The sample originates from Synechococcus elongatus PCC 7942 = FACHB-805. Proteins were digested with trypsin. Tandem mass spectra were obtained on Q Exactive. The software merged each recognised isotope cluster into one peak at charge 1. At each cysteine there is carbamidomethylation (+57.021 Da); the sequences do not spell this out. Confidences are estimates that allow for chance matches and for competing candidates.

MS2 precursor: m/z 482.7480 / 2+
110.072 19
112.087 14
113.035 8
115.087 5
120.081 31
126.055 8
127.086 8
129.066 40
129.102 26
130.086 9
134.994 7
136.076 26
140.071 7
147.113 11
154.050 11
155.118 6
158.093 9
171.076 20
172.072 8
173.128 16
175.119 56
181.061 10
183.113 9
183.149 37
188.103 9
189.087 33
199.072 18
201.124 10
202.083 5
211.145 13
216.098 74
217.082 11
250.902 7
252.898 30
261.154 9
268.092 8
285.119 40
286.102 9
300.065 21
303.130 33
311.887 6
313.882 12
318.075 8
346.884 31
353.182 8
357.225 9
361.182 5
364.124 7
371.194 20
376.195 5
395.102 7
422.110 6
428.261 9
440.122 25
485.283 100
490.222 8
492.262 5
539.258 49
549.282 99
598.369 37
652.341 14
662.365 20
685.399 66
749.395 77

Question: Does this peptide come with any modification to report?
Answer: Yes, modified as follows: oxidation on M8.

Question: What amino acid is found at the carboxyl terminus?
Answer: Arginine (R)

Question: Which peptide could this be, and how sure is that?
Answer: TNSLGAVM(ox)R (0.99)

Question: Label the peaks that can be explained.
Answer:
y5-CH4SO	485.283
y5	549.282
y7	749.395
b2	216.098
y7-CH4SO	685.399
y1	175.119
b3-H2O	285.119
y6-CH4SO	598.369
b3	303.130
y6	662.365
b2-NH3	199.072
imm. R-NH3	112.087
a2	188.103
y1-NH3	158.093
y4-CH4SO	428.261
y3-CH4SO	357.225
b3-NH3	286.102
y4	492.262

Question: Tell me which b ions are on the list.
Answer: b2 and b3.

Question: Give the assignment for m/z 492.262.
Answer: The ion y4 accounts for m/z 492.262: the last 4 residues (AVMR), charge 1+.